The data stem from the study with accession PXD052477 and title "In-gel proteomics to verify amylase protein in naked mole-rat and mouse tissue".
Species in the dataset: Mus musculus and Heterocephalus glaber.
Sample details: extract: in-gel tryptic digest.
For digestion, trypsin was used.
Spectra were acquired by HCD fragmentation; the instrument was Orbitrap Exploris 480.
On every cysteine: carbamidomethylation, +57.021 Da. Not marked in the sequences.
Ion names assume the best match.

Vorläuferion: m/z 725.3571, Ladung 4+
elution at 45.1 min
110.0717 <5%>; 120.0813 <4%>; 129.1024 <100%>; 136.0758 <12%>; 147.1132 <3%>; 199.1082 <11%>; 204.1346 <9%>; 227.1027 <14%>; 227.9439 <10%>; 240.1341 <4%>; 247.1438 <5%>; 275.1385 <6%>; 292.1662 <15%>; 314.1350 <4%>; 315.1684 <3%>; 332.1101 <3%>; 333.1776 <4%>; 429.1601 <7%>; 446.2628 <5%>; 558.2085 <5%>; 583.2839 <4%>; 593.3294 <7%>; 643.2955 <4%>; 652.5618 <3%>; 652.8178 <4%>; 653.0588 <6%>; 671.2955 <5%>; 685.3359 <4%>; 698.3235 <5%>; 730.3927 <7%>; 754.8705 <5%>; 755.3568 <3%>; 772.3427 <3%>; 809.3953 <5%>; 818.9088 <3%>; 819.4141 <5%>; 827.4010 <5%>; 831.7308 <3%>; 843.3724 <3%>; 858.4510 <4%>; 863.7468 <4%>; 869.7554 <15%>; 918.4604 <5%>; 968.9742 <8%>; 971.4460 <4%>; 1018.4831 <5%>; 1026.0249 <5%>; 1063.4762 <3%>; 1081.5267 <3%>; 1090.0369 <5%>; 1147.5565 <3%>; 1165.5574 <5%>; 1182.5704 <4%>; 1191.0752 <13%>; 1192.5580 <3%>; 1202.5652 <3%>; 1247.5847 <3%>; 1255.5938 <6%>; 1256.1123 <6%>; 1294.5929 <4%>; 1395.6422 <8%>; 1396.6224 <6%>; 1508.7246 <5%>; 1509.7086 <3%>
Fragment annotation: 110.0717 [imm. H], 120.0813 [imm. F], 129.1024 [y1-18], 136.0758 [imm. Y], 147.1132 [y1], 199.1082 [internal PE-28], 204.1346 [y2], 227.1027 [internal PE], 275.1385 [b2-17], 292.1662 [b2], 314.1350 [internal PES], 315.1684 [y3-18], 332.1101 [internal ESD], 333.1776 [y3], 429.1601 [internal PESD], 446.2628 [y4], 558.2085 [internal PESDE], 583.2839 [y9^2], 593.3294 [y5], 698.3235 [y11^2], 730.3927 [y6], 754.8705 [y12^2], 818.9088 [y13^2], 819.4141 [y13^2+i], 858.4510 [y7], 869.7554 [y22^3], 918.4604 [y15^2], 968.9742 [y16^2], 1018.4831 [y8], 1081.5267 [y18-17^2], 1090.0369 [y18^2], 1147.5565 [y19^2], 1165.5574 [y9], 1182.5704 [y20-17^2], 1191.0752 [y20^2], 1255.5938 [y21^2], 1294.5929 [y10], 1395.6422 [y11], 1508.7246 [y12]
Plausible peptides:
  YKPESDELTAQKITEFCQHFLEGK (99%)
Modified residues: only the fixed ones | Theoretical neutral mass: 2897.3906 Da | Precursor mass error: +3.0 ppm | Intensity explained: 76% | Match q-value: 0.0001 | Protein: Protein disulfide-isomerase (P4HB, G5BJ77) | Residues: 329-352 | Protein's organism: Heterocephalus glaber | Neutral mass: 2897.399 Da